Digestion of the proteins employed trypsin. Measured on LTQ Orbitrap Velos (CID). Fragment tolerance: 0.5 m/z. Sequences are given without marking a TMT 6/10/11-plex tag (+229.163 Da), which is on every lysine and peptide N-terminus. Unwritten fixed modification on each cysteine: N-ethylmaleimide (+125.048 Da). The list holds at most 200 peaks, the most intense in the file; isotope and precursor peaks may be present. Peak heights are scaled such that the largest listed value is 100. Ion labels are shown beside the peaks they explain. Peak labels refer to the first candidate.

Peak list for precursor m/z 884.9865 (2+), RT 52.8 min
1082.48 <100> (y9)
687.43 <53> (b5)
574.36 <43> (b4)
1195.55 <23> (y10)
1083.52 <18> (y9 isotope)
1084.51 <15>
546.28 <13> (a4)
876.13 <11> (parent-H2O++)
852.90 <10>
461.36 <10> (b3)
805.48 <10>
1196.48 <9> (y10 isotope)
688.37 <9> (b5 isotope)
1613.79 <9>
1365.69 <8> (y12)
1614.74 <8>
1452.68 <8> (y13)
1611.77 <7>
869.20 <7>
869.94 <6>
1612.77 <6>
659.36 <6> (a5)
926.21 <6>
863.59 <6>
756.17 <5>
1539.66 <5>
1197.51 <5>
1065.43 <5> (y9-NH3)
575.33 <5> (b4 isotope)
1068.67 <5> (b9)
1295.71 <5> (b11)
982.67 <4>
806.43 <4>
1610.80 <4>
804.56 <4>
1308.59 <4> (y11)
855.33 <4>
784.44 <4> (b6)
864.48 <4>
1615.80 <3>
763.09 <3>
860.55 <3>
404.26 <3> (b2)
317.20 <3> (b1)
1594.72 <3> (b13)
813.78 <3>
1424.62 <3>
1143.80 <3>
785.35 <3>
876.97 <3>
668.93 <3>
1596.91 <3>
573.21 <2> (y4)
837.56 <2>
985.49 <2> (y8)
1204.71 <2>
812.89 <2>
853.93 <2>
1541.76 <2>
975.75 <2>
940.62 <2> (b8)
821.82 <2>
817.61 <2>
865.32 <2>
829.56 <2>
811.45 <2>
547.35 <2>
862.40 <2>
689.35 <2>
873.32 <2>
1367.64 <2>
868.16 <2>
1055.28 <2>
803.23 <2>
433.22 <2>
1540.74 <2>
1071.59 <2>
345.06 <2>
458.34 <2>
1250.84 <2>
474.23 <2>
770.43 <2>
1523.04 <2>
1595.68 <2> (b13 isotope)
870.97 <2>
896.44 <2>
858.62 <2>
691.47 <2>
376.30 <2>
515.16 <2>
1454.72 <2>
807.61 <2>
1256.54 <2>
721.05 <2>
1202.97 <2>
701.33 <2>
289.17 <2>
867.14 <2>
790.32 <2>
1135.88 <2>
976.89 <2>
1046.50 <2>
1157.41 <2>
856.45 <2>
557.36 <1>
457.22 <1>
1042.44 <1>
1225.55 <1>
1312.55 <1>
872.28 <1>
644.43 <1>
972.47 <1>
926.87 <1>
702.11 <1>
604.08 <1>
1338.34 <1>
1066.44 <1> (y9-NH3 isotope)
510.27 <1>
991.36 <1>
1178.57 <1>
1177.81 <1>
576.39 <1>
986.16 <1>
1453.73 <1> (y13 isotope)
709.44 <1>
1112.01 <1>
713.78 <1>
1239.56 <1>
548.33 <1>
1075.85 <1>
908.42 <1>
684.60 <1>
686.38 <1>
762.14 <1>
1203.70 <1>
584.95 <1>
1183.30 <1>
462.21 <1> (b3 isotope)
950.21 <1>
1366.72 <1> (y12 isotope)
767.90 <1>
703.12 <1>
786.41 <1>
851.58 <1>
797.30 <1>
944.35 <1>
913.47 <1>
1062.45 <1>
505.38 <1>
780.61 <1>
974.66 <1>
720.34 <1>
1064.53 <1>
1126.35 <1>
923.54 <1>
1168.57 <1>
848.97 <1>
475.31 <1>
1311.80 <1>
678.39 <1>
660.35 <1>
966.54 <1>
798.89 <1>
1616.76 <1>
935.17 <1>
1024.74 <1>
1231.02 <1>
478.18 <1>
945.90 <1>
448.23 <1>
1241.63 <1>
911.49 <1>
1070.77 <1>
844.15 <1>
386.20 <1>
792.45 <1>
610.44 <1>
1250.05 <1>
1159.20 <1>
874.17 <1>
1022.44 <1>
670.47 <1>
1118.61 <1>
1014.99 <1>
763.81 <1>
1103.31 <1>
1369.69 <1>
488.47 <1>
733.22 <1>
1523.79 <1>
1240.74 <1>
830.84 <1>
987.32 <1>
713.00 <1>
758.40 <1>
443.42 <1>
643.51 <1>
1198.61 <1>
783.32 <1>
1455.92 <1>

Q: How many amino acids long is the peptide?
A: It contains 14 residues.

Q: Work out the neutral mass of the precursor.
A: 1767.958 Da, obtained as 2 × (m/z − 1.00728).

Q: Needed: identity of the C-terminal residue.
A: R, arginine.

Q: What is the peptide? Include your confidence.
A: SSGLLPVGQQVCAR
Estimated confidence: 0.99

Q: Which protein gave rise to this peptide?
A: Transmembrane protein 214 (Tmem214, Q8BM55), residues 518 to 531.

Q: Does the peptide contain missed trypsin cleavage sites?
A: None present.

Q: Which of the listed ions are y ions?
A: y4, y8, y9, y10, y11, y12 and y13.

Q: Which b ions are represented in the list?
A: b1, b2, b3, b4, b5, b6, b8, b9, b11 and b13.